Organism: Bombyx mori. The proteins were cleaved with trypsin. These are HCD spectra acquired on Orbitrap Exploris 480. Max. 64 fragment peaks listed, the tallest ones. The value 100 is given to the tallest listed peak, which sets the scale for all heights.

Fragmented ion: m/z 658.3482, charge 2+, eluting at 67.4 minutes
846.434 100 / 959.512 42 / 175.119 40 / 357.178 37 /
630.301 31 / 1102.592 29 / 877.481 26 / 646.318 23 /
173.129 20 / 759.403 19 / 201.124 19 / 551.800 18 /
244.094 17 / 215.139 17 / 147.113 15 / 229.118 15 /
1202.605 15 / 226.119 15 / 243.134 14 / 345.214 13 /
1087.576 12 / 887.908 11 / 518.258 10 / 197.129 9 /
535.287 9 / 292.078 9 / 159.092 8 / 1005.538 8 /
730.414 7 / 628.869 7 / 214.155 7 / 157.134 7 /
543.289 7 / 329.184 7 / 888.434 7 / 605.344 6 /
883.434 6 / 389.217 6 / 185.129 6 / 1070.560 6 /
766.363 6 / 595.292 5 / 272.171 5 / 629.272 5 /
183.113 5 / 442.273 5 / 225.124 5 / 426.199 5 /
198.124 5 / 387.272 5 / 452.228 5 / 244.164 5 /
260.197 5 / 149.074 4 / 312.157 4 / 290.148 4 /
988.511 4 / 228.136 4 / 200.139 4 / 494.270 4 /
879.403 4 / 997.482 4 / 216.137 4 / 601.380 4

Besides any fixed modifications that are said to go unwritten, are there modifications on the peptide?
No, none to report.

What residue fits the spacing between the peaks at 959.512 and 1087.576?
The difference is 128.064, which corresponds to glutamine (Q), residue mass 128.059.

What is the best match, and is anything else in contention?
IDQISIQEVDR - confident, 99%

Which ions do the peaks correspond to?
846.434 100 [y7] / 959.512 42 [y8] / 175.119 40 [y1] / 357.178 37 [b3] /
630.301 31 [?] / 1102.592 29 [?] / 877.481 26 [?] / 646.318 23 [y5] /
173.129 20 [?] / 759.403 19 [y6] / 201.124 19 [a2] / 551.800 18 [?] /
244.094 17 [internal DQ] / 215.139 17 [?] / 147.113 15 [?] / 229.118 15 [b2] /
1202.605 15 [y10] / 226.119 15 [?] / 243.134 14 [?] / 345.214 13 [?] /
1087.576 12 [y9] / 887.908 11 [?] / 518.258 10 [y4] / 197.129 9 [?] /
535.287 9 [y9-18^2] / 292.078 9 [?] / 159.092 8 [?] / 1005.538 8 [?] /
730.414 7 [?] / 628.869 7 [?] / 214.155 7 [?] / 157.134 7 [?] /
543.289 7 [?] / 329.184 7 [a3] / 888.434 7 [?] / 605.344 6 [?] /
883.434 6 [?] / 389.217 6 [y3] / 185.129 6 [?] / 1070.560 6 [y9-17] /
766.363 6 [?] / 595.292 5 [?] / 272.171 5 [?] / 629.272 5 [?] /
183.113 5 [?] / 442.273 5 [?] / 225.124 5 [?] / 426.199 5 [?] /
198.124 5 [?] / 387.272 5 [?] / 452.228 5 [?] / 244.164 5 [?] /
260.197 5 [?] / 149.074 4 [?] / 312.157 4 [?] / 290.148 4 [y2] /
988.511 4 [?] / 228.136 4 [?] / 200.139 4 [?] / 494.270 4 [?] /
879.403 4 [?] / 997.482 4 [?] / 216.137 4 [?] / 601.380 4 [?]

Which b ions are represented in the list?
b2 and b3.